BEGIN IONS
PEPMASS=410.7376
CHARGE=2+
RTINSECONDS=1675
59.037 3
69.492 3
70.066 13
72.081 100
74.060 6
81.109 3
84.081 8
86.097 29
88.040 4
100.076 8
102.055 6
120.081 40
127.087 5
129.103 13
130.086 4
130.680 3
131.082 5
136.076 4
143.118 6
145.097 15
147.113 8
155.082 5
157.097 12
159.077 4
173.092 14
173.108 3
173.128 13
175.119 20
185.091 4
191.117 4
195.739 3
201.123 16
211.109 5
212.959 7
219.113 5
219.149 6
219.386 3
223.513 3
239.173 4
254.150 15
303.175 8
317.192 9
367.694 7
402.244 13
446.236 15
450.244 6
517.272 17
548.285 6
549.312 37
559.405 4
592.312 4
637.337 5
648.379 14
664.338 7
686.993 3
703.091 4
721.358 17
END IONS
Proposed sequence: ATVFVQR
Confidence: strong
Other possibilities: n/a
Mods: none; Calculated monoisotopic mass: 819.4603 Da; Mass error: +0.4 ppm; Share of listed intensity explained: 52%; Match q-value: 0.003; Protein: Transmembrane protein 177 (TMEM177, E1BDP4); Position in protein: 8-14; Taxon: Bos taurus; Neutral mass: 819.461 Da; Order not shown by the fragments: A1-T2
Assignments: 72.081 [immonium V] | 74.060 [immonium T] | 120.081 [immonium F] | 145.097 [a2] | 155.082 [b2-H2O] | 173.092 [b2] | 173.128 [internal-TV-CO] | 175.119 [y1] | 201.123 [internal-TV] | 254.150 [b3-H2O] | 303.175 [y2] | 402.244 [y3] | 549.312 [y4] | 648.379 [y5]

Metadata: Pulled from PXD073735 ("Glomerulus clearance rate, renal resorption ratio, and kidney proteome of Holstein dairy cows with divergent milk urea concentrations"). The origin of the sample is Bos taurus. The digesting enzyme was trypsin. Measurements were performed with Q Exactive HF as the instrument.